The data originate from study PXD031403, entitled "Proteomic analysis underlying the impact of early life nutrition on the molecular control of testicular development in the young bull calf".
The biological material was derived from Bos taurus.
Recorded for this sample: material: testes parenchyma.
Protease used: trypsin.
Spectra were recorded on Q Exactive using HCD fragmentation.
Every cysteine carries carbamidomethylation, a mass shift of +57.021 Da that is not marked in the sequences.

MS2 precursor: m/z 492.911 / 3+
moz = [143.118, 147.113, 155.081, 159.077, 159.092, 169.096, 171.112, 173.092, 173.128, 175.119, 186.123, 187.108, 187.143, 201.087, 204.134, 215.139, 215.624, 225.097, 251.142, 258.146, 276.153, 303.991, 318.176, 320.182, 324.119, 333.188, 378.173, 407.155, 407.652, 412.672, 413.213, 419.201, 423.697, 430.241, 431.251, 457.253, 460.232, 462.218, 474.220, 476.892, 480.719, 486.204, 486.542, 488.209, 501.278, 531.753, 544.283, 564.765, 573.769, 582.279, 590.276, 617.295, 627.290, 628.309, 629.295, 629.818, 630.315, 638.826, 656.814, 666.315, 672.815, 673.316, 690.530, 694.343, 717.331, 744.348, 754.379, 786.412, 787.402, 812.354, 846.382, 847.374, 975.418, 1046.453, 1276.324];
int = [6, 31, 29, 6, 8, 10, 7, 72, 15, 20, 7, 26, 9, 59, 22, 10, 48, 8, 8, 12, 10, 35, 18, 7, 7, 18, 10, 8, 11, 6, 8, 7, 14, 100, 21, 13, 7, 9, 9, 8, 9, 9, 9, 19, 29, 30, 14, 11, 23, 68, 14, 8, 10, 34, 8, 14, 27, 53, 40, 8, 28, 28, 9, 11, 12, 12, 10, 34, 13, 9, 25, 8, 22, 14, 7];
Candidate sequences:
  AEITGNHDAHLNGK, 99%
Mods: none | Calculated mass: 1475.7117 Da | From protein: Apolipoprotein B (APOB, E1BNR0) | Protein's organism: Bos taurus | Precursor neutral mass: 1475.711 Da
Peaks accounted for:
- y1+, 147.113
- a2+, 173.092
- y2-H2O+, 186.123
- y2-NH3+, 187.108
- b2+, 201.087
- y2+, 204.134
- y5-NH3++, 276.153
- y3+, 318.176
- y6++, 320.182
- y10++, 531.753
- y11-NH3++, 573.769
- y11++, 582.279
- y12-H2O++, 629.818
- y12-NH3++, 630.315
- y12++, 638.826
- b13-H2O++, 656.814
- y13-H2O++, 694.343
- y7+, 754.379
- b10+, 1046.453